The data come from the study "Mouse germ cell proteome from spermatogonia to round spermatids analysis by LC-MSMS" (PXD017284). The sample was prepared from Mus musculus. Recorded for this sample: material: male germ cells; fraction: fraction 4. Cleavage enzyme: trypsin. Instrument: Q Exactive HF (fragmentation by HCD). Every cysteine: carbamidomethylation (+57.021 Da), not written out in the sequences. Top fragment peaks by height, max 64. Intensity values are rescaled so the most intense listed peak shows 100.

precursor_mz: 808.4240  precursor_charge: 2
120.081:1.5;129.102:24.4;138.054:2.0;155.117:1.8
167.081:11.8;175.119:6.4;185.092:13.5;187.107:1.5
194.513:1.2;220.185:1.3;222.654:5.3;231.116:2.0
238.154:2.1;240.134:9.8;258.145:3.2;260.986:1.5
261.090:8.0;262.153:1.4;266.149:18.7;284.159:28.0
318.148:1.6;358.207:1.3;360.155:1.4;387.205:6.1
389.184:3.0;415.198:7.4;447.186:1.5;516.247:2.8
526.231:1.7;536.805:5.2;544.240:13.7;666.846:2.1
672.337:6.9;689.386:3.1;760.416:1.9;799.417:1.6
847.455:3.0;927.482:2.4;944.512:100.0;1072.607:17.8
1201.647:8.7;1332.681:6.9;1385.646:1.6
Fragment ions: 175.119 -> y1 +R, 262.153 -> y2 +S, 689.386 -> y7, 760.416 -> y8 +A, 847.455 -> y9 +S, 944.512 -> y10 +P, 1072.607 -> y11 +K, 536.805 -> y11^2+, 1201.647 -> y12 +E, 1332.681 -> y13 +M, 666.846 -> y13^2+, 185.092 -> b2 +PS, 284.159 -> b3 +V, 415.198 -> b4 +M, 544.240 -> b5 +E, 672.337 -> b6 +K, 358.207 -> y3-NH3, 927.482 -> y10-NH3, 167.081 -> b2-H2O, 266.149 -> b3-H2O, 526.231 -> b5-H2O, 387.205 -> a4, 516.247 -> a5, 799.417 -> precursor-H2O^2+, 187.107 -> internal SV, 231.116 -> internal VM, 240.134 -> internal EK-H2O, 258.145 -> internal EK, 261.090 -> internal ME, 318.148 -> internal SVM, 360.155 -> internal VME, 389.184 -> internal MEK, 447.186 -> internal SVME
Best match: PSVMEKPSAGSGILSR
Confidence in the match: almost certain, 99%
Not ruled out: none close
PTMs: none
Calculated monoisotopic mass: 1614.8399 Da
Precursor mass error: -4.0 ppm
Intensity explained: 88%
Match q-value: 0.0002